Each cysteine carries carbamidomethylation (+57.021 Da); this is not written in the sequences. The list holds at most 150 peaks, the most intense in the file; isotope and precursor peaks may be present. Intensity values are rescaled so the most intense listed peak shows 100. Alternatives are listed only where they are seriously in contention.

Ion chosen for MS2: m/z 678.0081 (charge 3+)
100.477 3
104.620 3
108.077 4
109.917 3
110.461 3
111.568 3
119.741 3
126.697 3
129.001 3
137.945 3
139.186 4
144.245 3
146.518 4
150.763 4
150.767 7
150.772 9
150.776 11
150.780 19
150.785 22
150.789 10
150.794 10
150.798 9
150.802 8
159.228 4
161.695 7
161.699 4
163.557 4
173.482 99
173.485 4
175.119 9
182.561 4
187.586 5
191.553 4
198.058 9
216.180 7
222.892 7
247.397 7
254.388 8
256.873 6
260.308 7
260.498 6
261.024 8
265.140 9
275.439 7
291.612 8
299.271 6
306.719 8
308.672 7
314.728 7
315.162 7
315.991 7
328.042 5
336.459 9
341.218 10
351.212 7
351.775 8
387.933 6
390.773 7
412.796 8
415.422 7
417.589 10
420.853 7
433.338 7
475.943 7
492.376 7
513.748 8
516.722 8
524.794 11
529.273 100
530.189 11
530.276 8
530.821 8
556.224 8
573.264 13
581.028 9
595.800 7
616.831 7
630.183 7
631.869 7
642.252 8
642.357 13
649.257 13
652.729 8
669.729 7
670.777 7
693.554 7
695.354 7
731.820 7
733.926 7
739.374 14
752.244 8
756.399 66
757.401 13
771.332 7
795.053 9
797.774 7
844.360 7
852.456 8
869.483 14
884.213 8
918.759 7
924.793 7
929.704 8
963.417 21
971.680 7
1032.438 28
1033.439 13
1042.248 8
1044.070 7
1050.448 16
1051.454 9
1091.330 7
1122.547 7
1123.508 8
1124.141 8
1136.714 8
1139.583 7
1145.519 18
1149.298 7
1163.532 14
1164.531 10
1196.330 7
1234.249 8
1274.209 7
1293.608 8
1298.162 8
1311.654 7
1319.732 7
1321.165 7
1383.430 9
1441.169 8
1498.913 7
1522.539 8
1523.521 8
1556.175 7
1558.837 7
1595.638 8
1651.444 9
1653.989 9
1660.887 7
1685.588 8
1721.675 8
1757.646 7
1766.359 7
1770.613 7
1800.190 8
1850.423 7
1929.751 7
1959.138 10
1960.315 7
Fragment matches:
175.119: y1 +R
529.273: y5
265.140: y5^2
642.357: y6 +L
756.399: y7 +N
869.483: y8 +L
649.257: b6
963.417: b10
1050.448: b11 +S
1163.532: b12 +L
739.374: y7-17
852.456: y8-17
1032.438: b11-18
516.722: b11-18^2
1145.519: b12-18
573.264: b12-18^2
341.218: int. LLN
530.276: y5 iso1
757.401: y7 iso1
1033.439: b11-18 iso1
1051.454: b11 iso1
1164.531: b12 iso1
Top candidate: (pyro)-QGEDVHATAASLLNLPAGER
Match probability: 0.90
Elemental formula: C86H138N26O31
Calculated mass: 2031.0021 Da
Mass error: +0.2 ppm
Explained intensity: 30%
Protein match: Uncharacterized protein (CHLRE_17g706600v5, A0A2K3CPA4)
Residues: 38-57
Protein's organism: Chlamydomonas reinhardtii
Precursor neutral mass: 2031.002 Da
Order not shown by the fragments: Q1-H6, A7-A10, P16-E19

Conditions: The analysed material came from Chlamydomonas reinhardtii. The sample: material: soluble secretome of mating gametes; extract: SDS-PAGE gel slice, tryptic digest. The digestion used trypsin. The peptide ions were fragmented by HCD; the mass spectrometer was Orbitrap Fusion.